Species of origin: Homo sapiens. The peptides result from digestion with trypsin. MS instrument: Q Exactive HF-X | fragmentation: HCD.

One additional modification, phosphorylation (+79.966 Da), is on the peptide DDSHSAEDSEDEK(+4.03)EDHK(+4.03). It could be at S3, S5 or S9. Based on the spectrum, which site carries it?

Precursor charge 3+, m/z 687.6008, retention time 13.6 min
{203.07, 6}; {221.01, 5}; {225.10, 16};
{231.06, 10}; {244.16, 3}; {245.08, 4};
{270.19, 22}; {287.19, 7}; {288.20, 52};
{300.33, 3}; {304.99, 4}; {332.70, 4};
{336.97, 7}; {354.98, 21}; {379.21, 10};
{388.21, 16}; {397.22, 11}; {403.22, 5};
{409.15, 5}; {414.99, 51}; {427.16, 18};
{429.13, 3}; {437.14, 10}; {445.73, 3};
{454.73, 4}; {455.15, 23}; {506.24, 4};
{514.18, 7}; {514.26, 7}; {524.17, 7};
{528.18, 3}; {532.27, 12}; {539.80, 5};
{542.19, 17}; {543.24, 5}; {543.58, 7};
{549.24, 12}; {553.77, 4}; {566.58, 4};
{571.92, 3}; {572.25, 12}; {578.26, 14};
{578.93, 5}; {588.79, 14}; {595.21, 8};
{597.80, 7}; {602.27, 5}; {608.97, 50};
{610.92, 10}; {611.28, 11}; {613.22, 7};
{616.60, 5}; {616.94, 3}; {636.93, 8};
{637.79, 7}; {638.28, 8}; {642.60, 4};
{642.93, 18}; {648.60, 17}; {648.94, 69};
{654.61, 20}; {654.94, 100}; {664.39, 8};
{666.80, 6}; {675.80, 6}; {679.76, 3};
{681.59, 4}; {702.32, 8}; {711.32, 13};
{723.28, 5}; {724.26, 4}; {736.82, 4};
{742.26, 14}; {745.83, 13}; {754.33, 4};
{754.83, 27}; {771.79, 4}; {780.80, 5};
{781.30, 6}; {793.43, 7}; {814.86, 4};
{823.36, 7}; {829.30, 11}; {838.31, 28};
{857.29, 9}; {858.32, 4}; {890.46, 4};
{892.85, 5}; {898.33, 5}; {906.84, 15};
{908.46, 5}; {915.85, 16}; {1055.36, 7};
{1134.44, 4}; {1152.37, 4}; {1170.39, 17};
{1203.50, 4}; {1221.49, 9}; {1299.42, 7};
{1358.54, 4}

The site is S9, and the peptide is written DDSHSAEDS(+79.97)EDEK(+4.03)EDHK(+4.03). The evidence from b5 at 542.19, b7 at 742.26 and b8 at 857.29 fits S9 and not S5. The ion evidence from b4 at 455.15, b5 at 542.19 and b7 at 742.26 matches a modified S9 and not a modification on S3.

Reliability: 0.99
Annotated peaks:
203.07,a2
225.10,internal SH
231.06,b2
245.08,internal ED
270.19,y2-H2O
288.20,y2
332.70,y5^2
388.21,y6-H2O^2
397.22,y6^2
403.22,y3
427.16,a4
437.14,b4-H2O
445.73,y7-H2O^2
454.73,y7^2
455.15,b4
506.24,internal EDEK(+4.03)
514.26,y4-H2O
524.17,b5-H2O
528.18,b10-H3PO4^2
532.27,y4
542.19,b5
553.77,y9-H3PO4^2
595.21,b6-H2O
610.92,y15^3
611.28,y10-H3PO4^2
613.22,b6
654.94,precursor-H3PO4^3
664.39,y5
675.80,y11-H3PO4^2
681.59,precursor-H2O^3
711.32,y12-H3PO4^2
724.26,b7-H2O
742.26,b7
754.83,y13-H3PO4^2
780.80,b14-H3PO4^2
781.30,b14-H3PO4^2 isotope
793.43,y6
823.36,y14-H3PO4^2
829.30,a8
838.31,b15-H3PO4^2
857.29,b8
890.46,y7-H2O
906.84,b16-H3PO4^2
908.46,y7
1055.36,b10-H3PO4
1170.39,b11-H3PO4
1299.42,b12-H3PO4